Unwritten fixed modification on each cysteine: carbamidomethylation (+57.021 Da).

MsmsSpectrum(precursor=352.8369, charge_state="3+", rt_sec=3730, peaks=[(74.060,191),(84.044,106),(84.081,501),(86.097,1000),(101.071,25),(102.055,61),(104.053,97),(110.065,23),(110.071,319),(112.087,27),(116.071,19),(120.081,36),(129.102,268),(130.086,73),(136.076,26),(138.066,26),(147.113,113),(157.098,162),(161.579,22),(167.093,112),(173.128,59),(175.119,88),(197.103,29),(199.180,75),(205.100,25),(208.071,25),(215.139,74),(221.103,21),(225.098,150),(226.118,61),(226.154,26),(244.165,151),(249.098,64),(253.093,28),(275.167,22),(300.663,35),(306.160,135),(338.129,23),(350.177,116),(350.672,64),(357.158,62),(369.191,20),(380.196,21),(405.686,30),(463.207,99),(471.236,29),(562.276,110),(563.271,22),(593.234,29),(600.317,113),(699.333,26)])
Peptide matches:
1. TMSHPQMPK, confident, 99%
Molecular formula: C44H73N13O13S2
Share of listed intensity explained: 42%
Cleavages seen: 4 of 8
Neutral mass: 1055.489 Da
Order taken from the database: T1-S3, P5-M7
Matched peaks: 84.081: imm. K-NH3, 110.071: imm. H, 129.102: y1-H2O, 74.060: y1^2, 244.165: y2, 600.317: y5, 147.113: y1, 84.044: imm. Q-NH3, 104.053: imm. M, 130.086: y1-NH3, 357.158: int(PQM), 300.663: y5^2, 226.154: y2-H2O, 101.071: imm. Q, 205.100: a2, 369.191: y6^2

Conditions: Taxon: Caenorhabditis elegans. Young adult worms sonicated in PTS buffer; biotinylated proteins enriched on streptavidin agarose; reduced, alkylated, trypsin digested, detergent removed, C18 desalted. Recorded for this sample: material: whole animals, neuronal proteins labelled by TurboID; genotype: pan-neuronal pkc-1(A160E) gain of function; pan-neuronal TurboID; time: young adult; extract: streptavidin-enriched proteins, total peptides. Digestion was done with trypsin. The measurements used Q Exactive HF as the mass spectrometer and HCD for fragmentation.